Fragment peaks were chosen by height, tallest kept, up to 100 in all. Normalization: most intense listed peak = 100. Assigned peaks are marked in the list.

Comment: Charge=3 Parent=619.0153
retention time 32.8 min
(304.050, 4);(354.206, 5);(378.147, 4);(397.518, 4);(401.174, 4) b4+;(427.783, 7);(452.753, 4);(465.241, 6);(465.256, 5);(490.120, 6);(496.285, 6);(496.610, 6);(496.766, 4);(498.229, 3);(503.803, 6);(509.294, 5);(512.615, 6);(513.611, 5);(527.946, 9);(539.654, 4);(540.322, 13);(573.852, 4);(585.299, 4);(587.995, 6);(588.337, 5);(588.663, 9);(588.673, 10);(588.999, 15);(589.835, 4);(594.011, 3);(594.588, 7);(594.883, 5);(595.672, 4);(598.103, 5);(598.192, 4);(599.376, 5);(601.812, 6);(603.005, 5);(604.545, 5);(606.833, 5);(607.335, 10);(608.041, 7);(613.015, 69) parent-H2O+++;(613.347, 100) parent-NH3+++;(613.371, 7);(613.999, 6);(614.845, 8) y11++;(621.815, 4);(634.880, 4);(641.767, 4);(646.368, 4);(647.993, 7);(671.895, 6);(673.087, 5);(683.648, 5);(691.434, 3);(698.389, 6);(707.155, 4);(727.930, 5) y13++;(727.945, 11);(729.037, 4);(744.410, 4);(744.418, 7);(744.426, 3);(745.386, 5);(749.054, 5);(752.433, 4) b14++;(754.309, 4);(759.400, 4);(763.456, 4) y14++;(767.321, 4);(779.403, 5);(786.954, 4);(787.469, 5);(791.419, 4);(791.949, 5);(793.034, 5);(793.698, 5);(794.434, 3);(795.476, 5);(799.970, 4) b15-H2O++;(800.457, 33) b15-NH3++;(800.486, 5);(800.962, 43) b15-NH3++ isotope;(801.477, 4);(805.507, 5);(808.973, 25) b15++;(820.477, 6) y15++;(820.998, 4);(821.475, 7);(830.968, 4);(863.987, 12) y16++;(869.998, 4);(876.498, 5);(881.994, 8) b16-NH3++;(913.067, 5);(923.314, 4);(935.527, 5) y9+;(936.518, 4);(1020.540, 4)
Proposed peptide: QSNAILRHLGRSLGLYG 99%
Mods: none | Molecular formula: C81H135N27O23 | Calculated mass: 1854.0224 Da | Precursor error: +0.9 ppm | Share of listed intensity explained: 42% | Backbone bonds with an ion: 8 of 16 | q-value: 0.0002

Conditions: Organism: Mus musculus. Recorded for this sample: material: liver; extract: endogenous peptide extract. Undigested sample; no protease applied. What were the spectra measured on? timsTOF HT.